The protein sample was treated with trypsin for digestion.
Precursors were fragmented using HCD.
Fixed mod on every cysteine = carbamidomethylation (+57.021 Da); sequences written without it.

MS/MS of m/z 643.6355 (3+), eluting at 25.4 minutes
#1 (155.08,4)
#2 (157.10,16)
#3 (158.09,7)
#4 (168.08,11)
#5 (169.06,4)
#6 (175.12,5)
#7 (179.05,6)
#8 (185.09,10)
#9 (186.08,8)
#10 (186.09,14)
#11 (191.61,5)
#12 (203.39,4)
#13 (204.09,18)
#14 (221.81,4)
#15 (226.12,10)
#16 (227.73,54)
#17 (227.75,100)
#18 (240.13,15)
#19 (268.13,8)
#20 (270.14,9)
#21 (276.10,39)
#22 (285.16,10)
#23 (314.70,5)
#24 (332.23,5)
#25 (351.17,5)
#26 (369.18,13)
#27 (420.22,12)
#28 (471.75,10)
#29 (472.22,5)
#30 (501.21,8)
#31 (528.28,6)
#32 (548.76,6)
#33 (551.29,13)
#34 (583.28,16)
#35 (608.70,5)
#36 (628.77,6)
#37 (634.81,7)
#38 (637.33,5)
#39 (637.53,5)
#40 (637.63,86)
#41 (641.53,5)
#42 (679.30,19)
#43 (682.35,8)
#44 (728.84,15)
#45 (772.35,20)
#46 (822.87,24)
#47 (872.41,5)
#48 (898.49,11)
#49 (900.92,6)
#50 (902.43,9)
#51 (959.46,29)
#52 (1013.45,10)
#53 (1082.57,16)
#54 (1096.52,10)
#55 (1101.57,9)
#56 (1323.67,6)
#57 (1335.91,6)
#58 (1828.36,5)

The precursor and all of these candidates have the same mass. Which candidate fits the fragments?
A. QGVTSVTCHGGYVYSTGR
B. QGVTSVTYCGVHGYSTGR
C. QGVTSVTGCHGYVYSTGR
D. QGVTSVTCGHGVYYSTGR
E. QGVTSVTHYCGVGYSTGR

QGVTSVTCHGGYVYSTGR, candidate A.

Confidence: 0.99
Ion assignments:
157.10: int. GV
158.09: a2
168.08: b2-H2O
169.06: b2-NH3
175.12: y1
186.09: b2
268.13: b3-NH3
285.16: b3
369.18: b4-NH3
420.22: y4
548.76: y10^2+
583.28: y5
628.77: y11^2+
637.63: p-H2O^3+
679.30: y12^2+
682.35: y6
728.84: y13^2+
772.35: y14^2+
822.87: y15^2+
872.41: y16^2+
900.92: y17^2+
902.43: y8
959.46: y9
1096.52: y10